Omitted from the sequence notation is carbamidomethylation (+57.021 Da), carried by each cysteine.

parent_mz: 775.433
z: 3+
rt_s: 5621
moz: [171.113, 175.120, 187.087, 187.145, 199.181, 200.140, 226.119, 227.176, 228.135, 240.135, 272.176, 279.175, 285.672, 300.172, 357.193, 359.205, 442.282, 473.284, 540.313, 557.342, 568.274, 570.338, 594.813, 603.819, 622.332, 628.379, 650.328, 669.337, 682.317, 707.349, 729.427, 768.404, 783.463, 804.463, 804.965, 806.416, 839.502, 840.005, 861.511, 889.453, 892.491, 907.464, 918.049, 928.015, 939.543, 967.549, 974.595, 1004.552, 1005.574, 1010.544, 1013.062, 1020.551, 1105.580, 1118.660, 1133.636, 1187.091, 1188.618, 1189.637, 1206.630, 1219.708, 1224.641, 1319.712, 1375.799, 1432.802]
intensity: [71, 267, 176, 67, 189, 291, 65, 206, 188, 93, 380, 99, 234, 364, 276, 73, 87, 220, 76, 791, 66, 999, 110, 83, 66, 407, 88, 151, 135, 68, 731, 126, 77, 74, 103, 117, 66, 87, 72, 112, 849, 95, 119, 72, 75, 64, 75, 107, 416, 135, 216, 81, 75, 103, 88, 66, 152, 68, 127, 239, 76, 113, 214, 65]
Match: LWGIVENHGVTILYTAPTAIR
Match confidence: possible, 50%
Other candidates: LWGIVENHGVTLLYTAPTAIR - possible, 50%
Precursor neutral mass: 2323.277 Da
Peak annotations (best match): GI internal at 171.11, y1 at 175.12, IL-CO internal at 199.18, IL internal at 227.18, a2 at 272.18, y5²⁺ at 279.18, b2 at 300.17, b3 at 357.19, y4-H2O at 442.28, y5-NH3 at 540.31, y5 at 557.34, b11-H2O²⁺ at 594.81, b11²⁺ at 603.82, y6 at 628.38, y7 at 729.43, y8 at 892.49, y17²⁺ at 928.02, y19-NH3²⁺ at 1004.55, y9 at 1005.57, y19²⁺ at 1013.06, b10 at 1105.58, y10 at 1118.66, b11-H2O at 1188.62, b11 at 1206.63, y11 at 1219.71, b12 at 1319.71, y13 at 1375.80, b13 at 1432.80

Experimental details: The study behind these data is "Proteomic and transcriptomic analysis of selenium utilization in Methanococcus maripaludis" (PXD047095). The specimen is from Methanococcus maripaludis. Cell pellets lysed in urea/thiourea, reduced with DTT, alkylated with iodoacetamide, trypsin digested, ZipTip C18 desalted; nanoLC on Acclaim PepMap C18 with label-free DDA on a Q Exactive HF via NanoMate. Sample conditions: strain: JJ (DSM 2067); genome: CP026606; material: cells; medium: McSe medium. Proteins were digested with trypsin. Fragmentation was done with HCD.